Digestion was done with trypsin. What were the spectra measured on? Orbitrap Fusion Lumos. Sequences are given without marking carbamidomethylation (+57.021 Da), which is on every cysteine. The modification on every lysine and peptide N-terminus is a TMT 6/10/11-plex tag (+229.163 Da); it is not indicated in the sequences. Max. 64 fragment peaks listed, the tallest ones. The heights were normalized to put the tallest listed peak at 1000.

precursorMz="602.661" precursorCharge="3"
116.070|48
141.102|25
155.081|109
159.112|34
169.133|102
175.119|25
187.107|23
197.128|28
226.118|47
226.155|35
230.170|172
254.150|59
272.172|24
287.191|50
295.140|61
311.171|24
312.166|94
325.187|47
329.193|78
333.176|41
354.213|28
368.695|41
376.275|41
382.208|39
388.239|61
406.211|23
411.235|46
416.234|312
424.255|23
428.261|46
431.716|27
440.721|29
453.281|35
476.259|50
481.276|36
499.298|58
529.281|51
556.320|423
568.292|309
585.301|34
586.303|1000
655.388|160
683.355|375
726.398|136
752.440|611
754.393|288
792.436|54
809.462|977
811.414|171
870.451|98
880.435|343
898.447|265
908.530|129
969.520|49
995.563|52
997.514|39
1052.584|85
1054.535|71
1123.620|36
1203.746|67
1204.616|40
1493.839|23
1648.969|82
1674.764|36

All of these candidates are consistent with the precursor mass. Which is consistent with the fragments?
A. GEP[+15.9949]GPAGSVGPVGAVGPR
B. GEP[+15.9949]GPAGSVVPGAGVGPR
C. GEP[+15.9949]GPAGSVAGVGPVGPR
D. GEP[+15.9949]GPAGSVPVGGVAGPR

A
The matched b and y ions number 23 for A, 19 for B, 18 for C and 19 for D.

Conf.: fairly high, 90%
Ions assigned: 175.119 [y1] | 272.172 [y2] | 329.193 [y3] | 428.261 [y4] | 499.298 [y5] | 556.320 [y6] | 655.388 [y7] | 752.440 [y8] | 809.462 [y9] | 908.530 [y10] | 995.563 [y11] | 1052.584 [y12] | 1123.620 [y13] | 287.191 [b1] | 416.234 [b2] | 529.281 [b3] | 586.303 [b4] | 683.355 [b5] | 754.393 [b6] | 811.414 [b7] | 898.447 [b8] | 997.514 [b9] | 1054.535 [b10] | 312.166 [y3-NH3] | 411.235 [y4-NH3] | 792.436 [y9-NH3] | 568.292 [b4-H2O] | 880.435 [b8-H2O] | 388.239 [a2] | 726.398 [a6] | 870.451 [a8] | 969.520 [a9] | 155.081 [int GP] | 159.112 [int SV-CO] | 169.133 [int PV-CO] | 187.107 [int SV] | 197.128 [int PV] | 226.118 [int GPA] | 254.150 [int VGP] | 311.171 [int GPVG] | 325.187 [int PVGA] | 424.255 [int PVGAV] | 481.276 [int PVGAVG] | 230.170 [tag ion]